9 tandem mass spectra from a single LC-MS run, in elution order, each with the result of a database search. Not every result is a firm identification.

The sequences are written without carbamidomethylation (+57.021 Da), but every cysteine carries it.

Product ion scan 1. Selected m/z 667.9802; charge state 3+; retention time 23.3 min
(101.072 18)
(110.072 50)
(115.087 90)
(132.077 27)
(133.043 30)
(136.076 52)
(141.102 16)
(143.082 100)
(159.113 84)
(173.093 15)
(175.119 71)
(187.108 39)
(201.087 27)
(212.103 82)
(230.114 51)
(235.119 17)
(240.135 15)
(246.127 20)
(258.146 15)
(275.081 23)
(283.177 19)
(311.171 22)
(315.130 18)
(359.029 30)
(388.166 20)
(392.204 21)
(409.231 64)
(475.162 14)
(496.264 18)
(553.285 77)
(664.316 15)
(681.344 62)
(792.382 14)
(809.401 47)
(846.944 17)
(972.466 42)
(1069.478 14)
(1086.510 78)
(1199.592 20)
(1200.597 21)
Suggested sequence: AASVAENCINYQQGSPHR (confident)
Labelled peaks: 143.082 b2 | 115.087 a2 | 159.113 int SV-28 | 212.103 b3-18 | 1086.510 y9 | 553.285 y5 | 175.119 y1 | 409.231 y3 | 681.344 y6 | 136.076 immonium Y | 230.114 b3 | 110.072 immonium H | 809.401 y7 | 972.466 y8 | 187.108 int SV | 133.043 immonium C(cam) | 201.087 int AE | 275.081 int NC | 311.171 b4-18 | 392.204 y3-17 | 1200.597 y10 isotope | 388.166 int NCI | 1199.592 y10 | 496.264 y4 | 315.130 int AEN | 101.072 immonium Q | 235.119 int PH | 664.316 y6-17 | 173.093 int AE-28 | 240.135 int ASV-18 | 258.146 int ASV | 792.382 y7-17 | 475.162 int AENC | 1069.478 y9-17

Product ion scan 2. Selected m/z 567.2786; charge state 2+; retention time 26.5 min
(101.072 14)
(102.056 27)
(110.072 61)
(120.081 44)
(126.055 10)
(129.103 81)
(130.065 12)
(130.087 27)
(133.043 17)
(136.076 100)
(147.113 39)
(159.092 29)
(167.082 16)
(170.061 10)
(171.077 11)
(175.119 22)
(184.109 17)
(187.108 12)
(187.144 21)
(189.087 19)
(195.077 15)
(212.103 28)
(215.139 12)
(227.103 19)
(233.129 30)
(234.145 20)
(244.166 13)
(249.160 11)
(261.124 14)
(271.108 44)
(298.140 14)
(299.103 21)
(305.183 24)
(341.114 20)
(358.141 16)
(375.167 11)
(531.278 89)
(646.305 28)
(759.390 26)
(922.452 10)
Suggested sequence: NPYLDPEASK (confident)
Labelled peaks: 136.076 immonium Y | 531.278 y5 | 129.103 y1-18 | 147.113 y1 | 233.129 int PY-28 | 212.103 b2 | 646.305 y6 | 130.087 y1-17 | 102.056 immonium E | 759.390 y7 | 305.183 y3 | 234.145 y2 | 227.103 int PE | 184.109 a2 | 358.141 b3-17 | 195.077 b2-17 | 261.124 int PY | 298.140 int PEA | 375.167 b3 | 922.452 y8

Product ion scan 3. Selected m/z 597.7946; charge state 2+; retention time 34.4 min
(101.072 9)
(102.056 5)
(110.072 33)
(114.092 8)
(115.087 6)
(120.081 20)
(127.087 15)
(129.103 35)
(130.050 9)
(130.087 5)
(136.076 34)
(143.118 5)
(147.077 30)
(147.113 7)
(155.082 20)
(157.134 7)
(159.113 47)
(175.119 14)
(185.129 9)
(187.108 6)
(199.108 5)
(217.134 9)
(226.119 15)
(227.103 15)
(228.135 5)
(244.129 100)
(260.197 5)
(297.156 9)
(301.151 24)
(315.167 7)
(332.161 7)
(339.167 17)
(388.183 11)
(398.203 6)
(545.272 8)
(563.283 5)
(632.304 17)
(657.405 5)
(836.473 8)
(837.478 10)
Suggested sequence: DKAFTPFSGPQ (confident)
Labelled peaks: 244.129 b2 | 147.077 y1 | 301.151 y3 | 155.082 int GP | 120.081 immonium F | 632.304 y6 | 227.103 b2-17 | 127.087 int GP-28 | 226.119 b2-18 | 388.183 y4 | 297.156 b3-18 | 101.072 immonium Q | 130.050 y1-17 | 545.272 b5-18 | 332.161 int PFS | 315.167 b3 | 199.108 int TP | 563.283 b5

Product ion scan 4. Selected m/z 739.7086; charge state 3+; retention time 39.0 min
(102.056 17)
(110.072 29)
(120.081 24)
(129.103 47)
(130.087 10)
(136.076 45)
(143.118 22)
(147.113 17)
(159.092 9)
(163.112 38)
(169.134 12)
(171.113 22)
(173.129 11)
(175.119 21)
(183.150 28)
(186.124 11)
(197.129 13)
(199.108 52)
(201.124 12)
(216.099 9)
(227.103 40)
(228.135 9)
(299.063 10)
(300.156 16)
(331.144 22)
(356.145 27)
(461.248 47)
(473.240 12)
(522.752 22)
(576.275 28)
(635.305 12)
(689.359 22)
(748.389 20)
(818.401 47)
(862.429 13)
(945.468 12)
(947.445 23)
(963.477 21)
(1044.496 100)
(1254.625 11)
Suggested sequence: KLDDYLNTPLPEEIDANTR (confident)
Labelled peaks: 1044.496 y9 | 199.108 int TP | 461.248 y4 | 818.401 y7 | 136.076 immonium Y | 227.103 int PE | 576.275 y5 | 356.145 int PEE | 947.445 y8 | 522.752 y9^2+ | 171.113 int TP-28 | 689.359 y6 | 963.477 b8 | 175.119 y1 | 748.389 b6 | 102.056 immonium E | 300.156 int IDA | 862.429 b7 | 635.305 b5 | 473.240 b8-18^2+ | 945.468 b8-18 | 1254.625 y11 | 216.099 int NT | 228.135 int LN

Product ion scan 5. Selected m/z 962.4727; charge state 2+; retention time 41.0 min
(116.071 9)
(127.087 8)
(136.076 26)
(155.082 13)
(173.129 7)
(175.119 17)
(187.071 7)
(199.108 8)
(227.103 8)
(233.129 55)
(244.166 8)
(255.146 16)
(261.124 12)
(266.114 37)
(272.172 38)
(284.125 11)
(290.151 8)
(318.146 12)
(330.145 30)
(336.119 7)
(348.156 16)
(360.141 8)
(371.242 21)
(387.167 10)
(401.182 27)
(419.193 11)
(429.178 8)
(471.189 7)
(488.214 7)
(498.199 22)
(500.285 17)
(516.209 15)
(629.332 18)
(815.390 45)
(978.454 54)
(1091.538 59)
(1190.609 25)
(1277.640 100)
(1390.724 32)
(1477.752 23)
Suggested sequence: EGPYSISVLYGEEEVPR (confident)
Labelled peaks: 1277.640 y11 | 1091.538 y9 | 233.129 int PY-28 | 978.454 y8 | 815.390 y7 | 272.172 y2 | 266.114 b3-18 | 1390.724 y12 | 330.145 int PYS-18 | 136.076 immonium Y | 1190.609 y10 | 1477.752 y13 | 371.242 y3 | 629.332 y5 | 500.285 y4 | 175.119 y1 | 255.146 y2-17 | 348.156 int PYS | 516.209 b5-18 | 155.082 int GP | 261.124 int PY | 318.146 int GPY | 284.125 b3 | 429.178 b4-18 | 127.087 int GP-28 | 187.071 b2

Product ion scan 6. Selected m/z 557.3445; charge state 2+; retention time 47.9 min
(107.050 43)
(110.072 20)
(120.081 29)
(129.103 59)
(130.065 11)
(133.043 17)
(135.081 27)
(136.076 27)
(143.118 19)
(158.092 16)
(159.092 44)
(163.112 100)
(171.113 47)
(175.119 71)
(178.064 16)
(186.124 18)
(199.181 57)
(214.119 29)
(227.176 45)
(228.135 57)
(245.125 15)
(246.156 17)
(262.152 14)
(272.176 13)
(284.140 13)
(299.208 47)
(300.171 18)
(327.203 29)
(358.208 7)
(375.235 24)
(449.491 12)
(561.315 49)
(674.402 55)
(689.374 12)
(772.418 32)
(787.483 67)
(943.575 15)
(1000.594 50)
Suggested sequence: LGGVLLWLSR (confident)
Labelled peaks: 175.119 y1 | 787.483 y6 | 228.135 b3 | 199.181 int LL-28 | 674.402 y5 | 1000.594 y9 | 561.315 y4 | 171.113 b2 | 299.208 a4 | 227.176 int LL | 159.092 immonium W | 327.203 b4 | 214.119 int GGV | 375.235 y3 | 143.118 a2 | 300.171 int LW | 158.092 y1-17 | 943.575 y8 | 245.125 y2-17 | 262.152 y2 | 272.176 int LW-28 | 358.208 y3-17

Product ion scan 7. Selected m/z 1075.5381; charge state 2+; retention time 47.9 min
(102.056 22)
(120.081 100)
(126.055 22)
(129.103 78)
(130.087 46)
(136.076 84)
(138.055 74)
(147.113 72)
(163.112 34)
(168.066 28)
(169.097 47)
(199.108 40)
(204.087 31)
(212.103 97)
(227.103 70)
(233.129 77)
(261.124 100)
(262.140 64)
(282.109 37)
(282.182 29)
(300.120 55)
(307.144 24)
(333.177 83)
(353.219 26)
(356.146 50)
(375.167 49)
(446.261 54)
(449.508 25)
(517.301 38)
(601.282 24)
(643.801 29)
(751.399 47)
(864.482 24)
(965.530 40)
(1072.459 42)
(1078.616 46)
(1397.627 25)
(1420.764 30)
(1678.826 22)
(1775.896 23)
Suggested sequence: YPNPEEGEGVLTLSFALADK (confident)
Labelled peaks: 261.124 b2 | 120.081 immonium F | 212.103 int PN | 136.076 immonium Y | 333.177 y3 | 129.103 y1-18 | 233.129 a2 | 147.113 y1 | 227.103 int PE | 262.140 y2 | 446.261 y4 | 356.146 int PEE | 375.167 b3 | 751.399 y7 | 1078.616 y10 | 130.087 y1-17 | 1072.459 b10 | 199.108 int PE-28 | 965.530 y9 | 517.301 y5 | 1420.764 y14 | 864.482 y8 | 1775.896 y17 | 102.056 immonium E

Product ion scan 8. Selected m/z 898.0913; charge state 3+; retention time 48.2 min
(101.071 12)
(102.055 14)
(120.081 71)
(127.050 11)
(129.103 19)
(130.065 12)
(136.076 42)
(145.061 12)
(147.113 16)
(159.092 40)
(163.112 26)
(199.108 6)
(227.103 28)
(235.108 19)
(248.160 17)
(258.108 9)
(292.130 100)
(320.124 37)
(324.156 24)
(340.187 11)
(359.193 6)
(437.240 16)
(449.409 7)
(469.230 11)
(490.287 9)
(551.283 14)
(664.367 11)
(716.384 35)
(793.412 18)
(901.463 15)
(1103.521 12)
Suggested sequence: unassigned

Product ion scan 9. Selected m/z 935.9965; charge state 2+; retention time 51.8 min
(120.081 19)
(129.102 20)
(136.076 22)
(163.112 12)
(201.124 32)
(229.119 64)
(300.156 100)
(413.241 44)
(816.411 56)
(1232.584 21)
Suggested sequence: DLAILLGMLDPAEKDEK (probable)
Labelled peaks: 300.156 b3 | 229.119 b2 | 816.411 y7 | 413.241 b4 | 201.124 a2 | 1232.584 y11 | 129.102 y1-18

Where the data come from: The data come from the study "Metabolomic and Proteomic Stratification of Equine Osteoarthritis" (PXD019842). Organism of origin: Equus caballus. Synovial fluid from horses with varying osteoarthritis severity was analysed by label-free proteomics, both native and after ProteoMiner depletion. The study aims to find protein markers that stratify osteoarthritis severity. Conditions of this sample: material: synovial fluid; extract: native (no depletion). The protease used was trypsin. The instrument was Q Exactive.